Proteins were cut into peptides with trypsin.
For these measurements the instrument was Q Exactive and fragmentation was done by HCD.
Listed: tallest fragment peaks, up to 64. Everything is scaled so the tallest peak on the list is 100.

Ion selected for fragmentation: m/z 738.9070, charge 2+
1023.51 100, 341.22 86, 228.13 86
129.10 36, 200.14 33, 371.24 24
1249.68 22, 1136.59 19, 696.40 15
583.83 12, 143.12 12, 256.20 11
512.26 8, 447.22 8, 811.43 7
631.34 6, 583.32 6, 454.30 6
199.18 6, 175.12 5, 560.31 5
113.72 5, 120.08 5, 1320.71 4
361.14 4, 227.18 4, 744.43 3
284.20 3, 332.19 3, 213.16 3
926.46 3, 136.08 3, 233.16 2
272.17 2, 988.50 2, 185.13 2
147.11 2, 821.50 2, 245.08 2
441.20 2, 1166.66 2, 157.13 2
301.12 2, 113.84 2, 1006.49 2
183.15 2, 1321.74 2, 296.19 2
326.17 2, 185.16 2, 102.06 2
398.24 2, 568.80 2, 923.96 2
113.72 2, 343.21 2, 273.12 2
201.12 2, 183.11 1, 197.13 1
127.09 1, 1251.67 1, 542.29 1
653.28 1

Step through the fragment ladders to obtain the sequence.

In neutral form, the 2+ precursor at m/z 738.9070 has a mass of 1475.799 Da.

y ions, from the C-terminus, starting at water plus a proton (19.018):
y1 175.12: +156.10 = R
y3 371.24: +196.12 = a gap (could be P + V, in either order)
y5 583.32: +212.08 = a gap (could be D + P, in either order)
y6 696.40: +113.08 = L/I
y7 811.43: +115.03 = D
y8 926.46: +115.03 = D
y9 1023.51: +97.05 = P
y10 1136.59: +113.08 = L/I
y11 1249.68: +113.09 = L/I
y12 1320.71: +71.03 = A
Gap from the last y ion to MH+: 156.10 = V with the terminal +57.02

The b-ion series, read from the N-terminus, with a start of 1.007 (one proton):
b2 228.13: +227.12 = a gap (could be A + R, or L/I + N, or Q + V, in either order)
b3 341.22: +113.09 = L/I
b4 454.30: +113.08 = L/I

So far the sequence reads [+57.0215]-VALLPDDL[212.08][196.12]R, with masses in place of the unread parts. L stands for leucine or isoleucine, which have the same mass.

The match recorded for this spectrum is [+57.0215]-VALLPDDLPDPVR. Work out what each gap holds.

PD accounts for the 212.08 gap (calc. 212.080).
PV accounts for the 196.12 gap (calc. 196.121).
Whole peptide: calculated 1475.798 Da, measured 1475.799.

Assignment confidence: high, 85%
Explained peaks: 175.12 y1 | 371.24 y3 | 583.32 y5 | 696.40 y6 | 811.43 y7 | 926.46 y8 | 1023.51 y9 | 512.26 y9²⁺ | 1136.59 y10 | 568.80 y10²⁺ | 1249.68 y11 | 1320.71 y12 | 228.13 b2 | 341.22 b3 | 454.30 b4 | 1006.49 y9-NH3 | 129.10 a1 | 200.14 a2 | 157.13 int AL-CO | 185.13 int AL | 197.13 int PV | 199.18 int LL-CO | 227.18 int LL | 326.17 int LPD | 441.20 int LPDD | 653.28 int PDDLPD